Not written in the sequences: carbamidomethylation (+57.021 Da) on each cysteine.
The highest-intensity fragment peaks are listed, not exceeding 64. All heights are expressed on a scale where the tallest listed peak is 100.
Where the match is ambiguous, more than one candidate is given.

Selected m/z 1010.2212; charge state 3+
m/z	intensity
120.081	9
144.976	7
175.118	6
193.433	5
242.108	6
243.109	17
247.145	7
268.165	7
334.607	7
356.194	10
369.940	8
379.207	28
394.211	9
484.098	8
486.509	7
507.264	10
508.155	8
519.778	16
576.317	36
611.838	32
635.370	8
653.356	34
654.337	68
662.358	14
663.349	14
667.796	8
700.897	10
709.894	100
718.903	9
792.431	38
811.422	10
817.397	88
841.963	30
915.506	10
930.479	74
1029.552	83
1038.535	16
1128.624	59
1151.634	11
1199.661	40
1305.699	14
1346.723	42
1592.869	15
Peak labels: y1 +R = 175.118, y3 +GF = 379.207, y4 +Q = 507.264, y5 +F = 654.337, y6 +Y = 817.397, y7 +I = 930.479, y8 +V = 1029.552, y9 +V = 1128.624, y10 +A = 1199.661, y11 +F = 1346.723, y13 +FV = 1592.869, b2 +QN = 243.109, b3 +L = 356.194, b7 = 811.422, b9 +NL = 1038.535, b10 +I = 1151.634, b6-H2O = 662.358, b6-NH3 = 663.349, b12-H2O = 1305.699, int(FV) = 247.145, int(FVF) = 394.211, immonium F = 120.081
Top candidate: QNLPNLMNLIATIFVFAVVIYFQGFR
Match confidence: 99%
Modified residues: none | Formula: C146H222N34O34S | Precursor error: +0.3 ppm | Protein: Protein transport protein Sec61 subunit alpha isoform 1 (SEC61A1, P61619) | Residues: 237-262 | Organism: Homo sapiens | Residues whose order the peaks leave open: Q1-N2, P4-M7, N8-L9, A11-I13, F14-V15, G24-F25

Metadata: The analysed material came from Homo sapiens. Protease: trypsin. The data were collected using HCD fragmentation.